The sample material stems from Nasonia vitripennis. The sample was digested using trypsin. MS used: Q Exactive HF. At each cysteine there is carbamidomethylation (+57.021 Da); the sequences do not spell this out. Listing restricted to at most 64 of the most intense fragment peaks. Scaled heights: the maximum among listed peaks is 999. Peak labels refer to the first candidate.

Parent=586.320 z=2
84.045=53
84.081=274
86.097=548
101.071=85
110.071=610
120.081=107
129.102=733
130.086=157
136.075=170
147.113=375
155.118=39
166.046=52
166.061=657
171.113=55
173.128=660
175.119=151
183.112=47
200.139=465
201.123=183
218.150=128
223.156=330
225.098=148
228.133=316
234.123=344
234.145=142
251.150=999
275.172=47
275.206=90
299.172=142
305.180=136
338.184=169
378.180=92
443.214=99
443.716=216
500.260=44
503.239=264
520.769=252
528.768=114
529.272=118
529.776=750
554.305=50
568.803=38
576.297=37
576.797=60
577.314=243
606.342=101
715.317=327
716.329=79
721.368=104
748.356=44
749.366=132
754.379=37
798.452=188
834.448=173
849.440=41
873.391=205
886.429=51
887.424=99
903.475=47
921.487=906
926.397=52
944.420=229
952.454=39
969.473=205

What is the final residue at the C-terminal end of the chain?
Lysine (K).

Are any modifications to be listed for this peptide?
Nope.

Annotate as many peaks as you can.
| m/z | ion |
|---|---|
| 84.081 | imm K-NH3 |
| 86.097 | imm L/I |
| 110.071 | imm H |
| 129.102 | y1-H2O |
| 130.086 | y1-NH3 |
| 147.113 | y1 |
| 173.128 | int SL-CO |
| 183.112 | int SL-H2O |
| 201.123 | int SL |
| 223.156 | a2 |
| 225.098 | int HS |
| 234.145 | y2 |
| 251.150 | b2 |
| 305.180 | y3 |
| 338.184 | b3 |
| 520.769 | y10-H2O++ |
| 529.776 | y10++ |
| 577.314 | parent-H2O++ |
| 606.342 | y6 |
| 721.368 | y7 |
| 754.379 | b7 |
| 834.448 | y8 |
| 849.440 | b8-H2O |
| 903.475 | y9-H2O |
| 921.487 | y9 |

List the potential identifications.
1. IHSLDSTLASK, 0.99
Probably mixed in: NLAGTPDAPCR, 2+, precursor 586.28. Ions: y1 175.119, b2 228.133, b3 299.172, y4 503.239, y6 715.317, y8 873.391, y9 944.420